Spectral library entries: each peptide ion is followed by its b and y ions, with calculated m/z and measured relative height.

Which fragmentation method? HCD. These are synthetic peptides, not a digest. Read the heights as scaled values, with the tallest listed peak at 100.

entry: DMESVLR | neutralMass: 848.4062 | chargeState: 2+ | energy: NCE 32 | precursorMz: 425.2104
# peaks
175.119/31% y_1
247.075/15% b_2
288.203/12% y_2
376.117/1% b_3
387.271/11% y_3
474.303/69% y_4
603.346/100% y_5
734.387/2% y_6

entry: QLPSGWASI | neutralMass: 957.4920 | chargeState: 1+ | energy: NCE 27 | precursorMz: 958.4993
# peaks
219.134/2% y_2
242.150/3% b_2
339.203/3% b_3
476.250/2% y_4
483.256/2% b_5
533.272/2% y_5
669.336/12% b_6
717.357/100% y_7
740.373/11% b_7
827.405/6% b_8
830.441/4% y_8

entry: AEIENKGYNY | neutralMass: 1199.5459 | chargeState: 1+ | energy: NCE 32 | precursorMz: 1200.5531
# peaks
201.087/68% b_2
296.124/11% y_2
314.171/57% b_3
443.214/49% b_4
557.257/29% b_5
644.304/100% y_5
685.352/26% b_6
742.373/94% b_7
758.347/67% y_6
887.389/25% y_7
905.436/51% b_8
1000.473/17% y_8
1019.479/29% b_9

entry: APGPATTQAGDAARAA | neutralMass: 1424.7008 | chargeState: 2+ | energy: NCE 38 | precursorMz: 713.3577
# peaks
161.092/3% y_2
169.097/51% b_2
226.119/34% b_3
317.193/8% y_3
323.171/41% b_4
388.230/14% y_4
394.208/10% b_5
459.267/100% y_5
466.233/1% y_10(2+)
495.256/3% b_6
552.276/2% y_12(2+)
574.294/10% y_6
600.802/24% y_13(2+)
629.313/6% y_14(2+)
631.316/53% y_7
633.315/2% b_14(2+)
668.834/6% b_15(2+)
677.839/34% y_15(2+)
702.353/66% y_8
724.362/4% b_8
795.400/2% b_9
830.411/45% y_9
931.459/69% y_10
967.448/2% b_11
1032.507/63% y_11
1103.544/26% y_12
1200.597/21% y_13
1257.618/59% y_14
1354.671/2% y_15

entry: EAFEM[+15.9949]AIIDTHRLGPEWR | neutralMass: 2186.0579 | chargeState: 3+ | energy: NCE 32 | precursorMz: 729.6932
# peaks
175.119/24% y_1
201.087/24% b_2
348.155/9% b_3
361.198/39% y_2
525.783/9% y_8(2+)
576.307/80% y_9(2+)
587.294/4% y_4
633.821/37% y_10(2+)
644.315/9% y_5
690.363/89% y_11(2+)
746.905/78% y_12(2+)
757.399/9% y_6
782.423/100% y_13(2+)
855.941/48% y_14(2+)
920.462/35% y_15(2+)
993.996/13% y_16(2+)
1029.515/2% y_17(2+)

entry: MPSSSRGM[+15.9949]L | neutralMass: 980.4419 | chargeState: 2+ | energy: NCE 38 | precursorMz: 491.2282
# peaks
132.102/2% y_1
229.101/5% b_2
316.133/5% b_3
352.163/2% b_7(2+)
425.708/25% y_8(2+)
579.292/8% y_5
666.324/36% y_6
703.319/2% b_7
753.356/100% y_7
850.409/37% y_8

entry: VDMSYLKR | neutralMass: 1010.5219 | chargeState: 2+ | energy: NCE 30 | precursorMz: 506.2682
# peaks
175.119/50% y_1
215.103/69% b_2
290.184/6% y_4(2+)
303.214/12% y_2
333.700/16% y_5(2+)
346.143/6% b_3
399.221/100% y_6(2+)
416.298/22% y_3
433.175/3% b_4
456.734/88% y_7(2+)
579.361/44% y_4
666.393/97% y_5
797.434/84% y_6
912.461/84% y_7